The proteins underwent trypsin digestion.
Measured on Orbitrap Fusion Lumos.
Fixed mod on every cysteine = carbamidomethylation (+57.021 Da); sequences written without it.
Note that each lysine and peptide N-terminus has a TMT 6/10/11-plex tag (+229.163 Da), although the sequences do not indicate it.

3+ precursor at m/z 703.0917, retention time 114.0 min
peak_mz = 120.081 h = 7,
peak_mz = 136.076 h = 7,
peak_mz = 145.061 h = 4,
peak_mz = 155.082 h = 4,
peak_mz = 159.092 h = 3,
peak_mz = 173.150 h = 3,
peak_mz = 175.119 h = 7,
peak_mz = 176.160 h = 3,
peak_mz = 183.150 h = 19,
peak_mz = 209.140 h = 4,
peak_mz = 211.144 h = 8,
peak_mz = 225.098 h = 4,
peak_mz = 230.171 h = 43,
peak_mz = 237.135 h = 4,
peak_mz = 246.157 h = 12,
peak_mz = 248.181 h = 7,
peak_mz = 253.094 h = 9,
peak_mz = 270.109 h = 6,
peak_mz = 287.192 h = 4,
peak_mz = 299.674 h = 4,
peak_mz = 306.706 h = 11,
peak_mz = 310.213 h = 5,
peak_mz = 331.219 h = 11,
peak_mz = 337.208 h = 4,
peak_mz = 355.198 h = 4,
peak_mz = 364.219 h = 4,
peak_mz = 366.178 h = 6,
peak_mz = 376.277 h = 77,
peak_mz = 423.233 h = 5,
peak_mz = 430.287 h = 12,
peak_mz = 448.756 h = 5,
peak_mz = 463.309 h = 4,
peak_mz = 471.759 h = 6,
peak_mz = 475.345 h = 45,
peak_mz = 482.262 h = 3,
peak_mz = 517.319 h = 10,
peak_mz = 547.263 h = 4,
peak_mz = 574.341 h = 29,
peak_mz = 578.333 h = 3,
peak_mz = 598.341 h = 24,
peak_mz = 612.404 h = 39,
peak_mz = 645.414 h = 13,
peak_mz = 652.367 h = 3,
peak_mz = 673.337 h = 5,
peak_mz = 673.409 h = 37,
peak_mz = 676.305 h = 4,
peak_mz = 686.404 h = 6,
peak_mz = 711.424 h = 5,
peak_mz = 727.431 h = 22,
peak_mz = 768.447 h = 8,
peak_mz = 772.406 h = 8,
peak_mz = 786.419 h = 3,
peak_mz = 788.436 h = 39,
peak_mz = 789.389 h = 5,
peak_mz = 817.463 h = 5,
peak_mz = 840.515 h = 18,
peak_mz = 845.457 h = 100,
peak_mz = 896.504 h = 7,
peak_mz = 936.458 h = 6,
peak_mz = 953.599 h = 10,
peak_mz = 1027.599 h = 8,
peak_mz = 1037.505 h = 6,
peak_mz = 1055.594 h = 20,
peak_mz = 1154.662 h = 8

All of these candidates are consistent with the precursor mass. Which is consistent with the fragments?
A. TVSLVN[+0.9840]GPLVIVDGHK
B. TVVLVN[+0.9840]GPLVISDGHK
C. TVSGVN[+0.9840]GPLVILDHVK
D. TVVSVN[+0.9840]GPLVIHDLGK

It's C: TVSGVN[+0.9840]GPLVILDHVK.

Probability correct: 0.99
Peaks accounted for:
* 145.061 = internal SG
* 155.082 = internal GP
* 183.150 = internal PL-CO
* 209.140 = internal HV-CO
* 211.144 = internal PL
* 225.098 = internal DH-CO
* 230.171 = cleaved tag
* 237.135 = internal HV
* 253.094 = internal DH
* 270.109 = internal N[+0.9840]GP
* 306.706 = y3(2+)
* 310.213 = internal PLV
* 331.219 = b1
* 364.219 = y4(2+)
* 366.178 = internal LDH
* 376.277 = y1
* 430.287 = b2
* 475.345 = y2
* 517.319 = b3
* 574.341 = b4
* 612.404 = y3
* 645.414 = a5
* 673.409 = b5
* 727.431 = y4
* 788.436 = b6
* 817.463 = a7
* 840.515 = y5
* 845.457 = b7
* 953.599 = y6
* 1027.599 = a9
* 1055.594 = b9
* 1154.662 = b10